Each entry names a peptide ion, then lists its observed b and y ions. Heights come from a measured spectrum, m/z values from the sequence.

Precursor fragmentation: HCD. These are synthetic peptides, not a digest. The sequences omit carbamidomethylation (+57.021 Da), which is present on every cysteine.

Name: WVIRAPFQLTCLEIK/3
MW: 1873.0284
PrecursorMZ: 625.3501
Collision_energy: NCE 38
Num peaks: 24
147.1128 91 y1
260.1969 100 y2
278.1737 4 b4^2+
286.1550 28 b2
313.6923 10 b5^2+
362.2187 8 b6^2+
389.2395 25 y3
435.7529 12 b7^2+
499.7822 4 b8^2+
502.3235 30 y4
555.3401 29 b4
626.3773 40 b5
662.3542 37 y5
738.4056 7 y12^2+
763.4019 62 y6
794.9476 33 y13^2+
844.4818 32 y14^2+
870.4985 51 b7
876.4859 38 y7
998.5571 34 b8
1004.5445 8 y8
1111.6411 6 b9
1151.6129 5 y9
1248.6656 4 y10

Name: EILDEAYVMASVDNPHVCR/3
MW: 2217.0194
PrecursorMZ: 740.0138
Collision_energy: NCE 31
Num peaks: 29
175.1190 23 y1
243.1339 91 b2
286.1421 10 y4^2+
334.6685 12 y5^2+
335.1496 51 y2
356.2180 5 b3
434.2180 32 y3
449.2034 10 y7^2+
471.2449 10 b4
498.7376 10 y8^2+
542.2537 29 y9^2+
571.2769 14 y4
577.7722 40 y10^2+
643.2924 82 y11^2+
668.3297 100 y5
671.3246 13 b6
692.8267 46 y12^2+
774.3583 37 y13^2+
782.3726 65 y6
809.8769 24 y14^2+
874.3982 13 y15^2+
897.3995 88 y7
931.9116 15 y16^2+
988.4537 19 y17^2+
996.4680 41 y8
1083.5000 83 y9
1154.5371 78 y10
1285.5776 70 y11
1384.6460 19 y12

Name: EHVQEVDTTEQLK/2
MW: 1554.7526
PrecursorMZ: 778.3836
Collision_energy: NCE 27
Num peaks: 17
147.1128 9 y1
267.1088 100 b2
366.1772 73 b3
388.2554 9 y3
494.2358 15 b4
618.3457 8 y5
623.2784 17 b5
713.8622 36 y12^2+
719.3934 24 y6
722.3468 16 b6
834.4203 36 y7
837.3737 8 b7
933.4888 41 y8
1062.5314 54 y9
1190.5900 89 y10
1289.6583 90 y11
1296.5702 14 b11

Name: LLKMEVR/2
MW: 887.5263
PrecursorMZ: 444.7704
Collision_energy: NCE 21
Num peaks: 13
175.1190 4 y1
227.1754 28 b2
274.1874 25 y2
331.6863 100 y5^2+
355.2704 3 b3
388.2284 39 y6^2+
403.2299 10 y3
486.3109 5 b4
534.2704 51 y4
615.3535 13 b5
662.3654 89 y5
714.4219 2 b6
775.4495 9 y6

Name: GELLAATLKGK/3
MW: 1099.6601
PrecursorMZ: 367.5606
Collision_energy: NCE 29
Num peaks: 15
147.1128 10 y1
187.0713 62 b2
204.1343 20 y2
223.1603 1 y4^2+
273.6841 9 y5^2+
300.1554 7 b3
309.2027 13 y6^2+
332.2292 45 y3
344.7213 19 y7^2+
401.2633 10 y8^2+
445.3133 26 y4
546.3610 44 y5
617.3981 63 y6
688.4352 100 y7
801.5193 14 y8

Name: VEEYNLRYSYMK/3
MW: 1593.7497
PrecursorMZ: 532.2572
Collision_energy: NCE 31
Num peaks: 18
147.1128 19 y1
229.1183 22 b2
278.1533 15 y2
358.1609 1 b3
424.2102 1 y6^2+
441.2166 3 y3
480.7522 2 y7^2+
528.2487 3 y4
537.7737 6 y8^2+
619.3054 29 y9^2+
683.8267 96 y10^2+
691.3120 3 y5
748.3480 100 y11^2+
748.3512 100 b6
847.4131 3 y6
1074.5400 5 y8
1237.6034 3 y9
1317.6110 1 b10

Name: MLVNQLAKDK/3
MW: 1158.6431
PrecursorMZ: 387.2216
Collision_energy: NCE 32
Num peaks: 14
147.1128 100 y1
245.1318 45 b2
262.1397 42 y2
344.2002 4 b3
390.2347 29 y3
408.7323 20 y7^2+
458.2665 15 y8^2+
461.2718 66 y4
514.8086 10 y9^2+
574.3559 44 y5
586.3018 3 b5
702.4145 15 y6
816.4574 47 y7
915.5258 9 y8

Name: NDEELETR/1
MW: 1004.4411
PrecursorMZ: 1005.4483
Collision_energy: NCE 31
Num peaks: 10
175.1190 15 y1
276.1666 42 y2
405.2092 4 y3
488.1623 11 b4
518.2933 20 y4
601.2464 8 b5
647.3359 19 y5
730.2890 4 b6
776.3785 100 y6
831.3367 3 b7

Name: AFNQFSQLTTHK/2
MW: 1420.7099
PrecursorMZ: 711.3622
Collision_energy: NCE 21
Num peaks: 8
219.1128 16 b2
486.2671 14 y4
602.3094 100 y10^2+
608.2827 16 b5
675.8437 15 y11^2+
814.4418 46 y7
961.5101 46 y8
1089.5687 15 y9

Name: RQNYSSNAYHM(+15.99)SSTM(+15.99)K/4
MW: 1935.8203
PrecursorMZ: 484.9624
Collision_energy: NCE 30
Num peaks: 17
147.1128 12 y1
281.6403 4 b4^2+
285.1670 15 b2
325.1562 3 b5^2+
399.2099 100 b3
427.1808 4 y7^2+
508.7124 13 y8^2+
544.2310 7 y9^2+
562.2732 28 b4
569.2599 7 y5
601.2524 4 y10^2+
644.7684 24 y11^2+
649.3052 5 b5
688.2845 18 y12^2+
716.2953 4 y6
853.3542 6 y7
1016.4176 5 y8